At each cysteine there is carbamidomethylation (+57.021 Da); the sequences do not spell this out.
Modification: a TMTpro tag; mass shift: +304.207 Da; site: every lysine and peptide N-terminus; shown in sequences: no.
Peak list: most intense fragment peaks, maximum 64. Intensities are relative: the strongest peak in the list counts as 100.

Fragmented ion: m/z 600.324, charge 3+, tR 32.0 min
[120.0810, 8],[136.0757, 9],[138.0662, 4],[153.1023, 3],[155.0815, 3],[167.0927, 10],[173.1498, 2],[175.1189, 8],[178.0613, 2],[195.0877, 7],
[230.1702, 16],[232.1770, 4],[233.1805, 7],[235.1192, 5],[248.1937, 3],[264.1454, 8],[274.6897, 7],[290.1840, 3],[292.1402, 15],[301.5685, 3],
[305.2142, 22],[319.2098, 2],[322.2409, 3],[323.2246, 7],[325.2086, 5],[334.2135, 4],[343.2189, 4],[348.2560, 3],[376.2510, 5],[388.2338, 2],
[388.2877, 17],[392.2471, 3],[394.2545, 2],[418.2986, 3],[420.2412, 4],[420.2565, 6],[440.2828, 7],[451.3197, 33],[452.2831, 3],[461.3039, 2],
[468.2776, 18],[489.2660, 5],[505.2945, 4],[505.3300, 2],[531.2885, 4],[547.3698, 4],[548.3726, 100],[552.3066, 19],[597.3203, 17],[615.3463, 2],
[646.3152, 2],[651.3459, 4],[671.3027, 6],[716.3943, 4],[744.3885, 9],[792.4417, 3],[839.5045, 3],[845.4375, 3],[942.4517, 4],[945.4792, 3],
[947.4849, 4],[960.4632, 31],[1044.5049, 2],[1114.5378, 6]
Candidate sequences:
1) YEFTDPGHPK	99%
Theoretical neutral mass: 1797.9547 Da
Matched intensity: 63%
Cleavages seen: 8 of 9
Labelled peaks: 120.0810 imm(F); 136.0757 imm(Y); 155.0815 internal PG; 167.0927 internal GH-CO; 195.0877 internal GH; 235.1192 internal HP; 274.6897 y2^2; 292.1402 internal PGH; 305.2142 whole tag; 343.2189 y3^2; 420.2565 y5^2; 440.2828 a1; 451.3197 y1; 468.2776 b1; 548.3726 y2; 597.3203 b2; 716.3943 a3; 744.3885 b3; 839.5045 y5; 845.4375 b4; 942.4517 b5-H2O; 960.4632 b5; 1114.5378 b7

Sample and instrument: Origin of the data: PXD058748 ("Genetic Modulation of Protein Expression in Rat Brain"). The biological source of the sample is Rattus norvegicus. Recorded for this sample: material: whole brain. Protein cleavage by trypsin. The fragmentation method was HCD, and the measurements were made on Orbitrap Fusion.